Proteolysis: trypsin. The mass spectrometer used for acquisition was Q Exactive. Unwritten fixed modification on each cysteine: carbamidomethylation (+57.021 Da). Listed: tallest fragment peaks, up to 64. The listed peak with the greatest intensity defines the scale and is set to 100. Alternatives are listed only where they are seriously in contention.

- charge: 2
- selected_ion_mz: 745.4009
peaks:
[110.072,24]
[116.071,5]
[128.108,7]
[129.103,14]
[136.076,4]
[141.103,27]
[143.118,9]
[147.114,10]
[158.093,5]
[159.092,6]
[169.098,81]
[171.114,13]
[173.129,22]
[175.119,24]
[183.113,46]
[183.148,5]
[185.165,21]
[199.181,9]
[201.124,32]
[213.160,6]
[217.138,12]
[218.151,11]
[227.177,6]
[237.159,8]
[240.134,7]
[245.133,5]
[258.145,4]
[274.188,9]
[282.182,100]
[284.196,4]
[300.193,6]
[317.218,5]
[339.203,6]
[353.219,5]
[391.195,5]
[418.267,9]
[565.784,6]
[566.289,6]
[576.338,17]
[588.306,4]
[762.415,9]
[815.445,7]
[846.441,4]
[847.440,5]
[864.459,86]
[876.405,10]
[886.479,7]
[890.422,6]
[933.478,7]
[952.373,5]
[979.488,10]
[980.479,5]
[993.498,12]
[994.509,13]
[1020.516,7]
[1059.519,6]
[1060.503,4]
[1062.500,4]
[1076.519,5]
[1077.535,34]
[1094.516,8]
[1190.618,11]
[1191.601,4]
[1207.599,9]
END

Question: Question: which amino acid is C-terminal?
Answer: The residue is lysine (K).

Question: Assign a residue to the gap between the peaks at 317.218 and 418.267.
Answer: That is a gap of 101.049, so it matches threonine (T) (residue mass 101.048).

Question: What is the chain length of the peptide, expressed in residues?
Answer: Residue count: 15.

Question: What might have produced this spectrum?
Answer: VTVIGSGNWGTTVAK - firm

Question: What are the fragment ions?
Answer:
282.182,b3-H2O
183.113,b2-H2O
1077.535,y11
201.124,b2
173.129,a2
576.338,y6
129.103,y1-H2O
1190.618,y12
218.151,y2
147.114,y1
762.415,y7
418.267,y4
240.134,internal-IGS-H2O
1020.516,y10
933.478,y9
300.193,b3
1059.519,y11-H2O
159.092,imm. W
317.218,y3
1060.503,y11-NH3
258.145,internal-IGS

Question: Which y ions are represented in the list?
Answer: y1, y2, y3, y4, y6, y7, y9, y10, y11 and y12.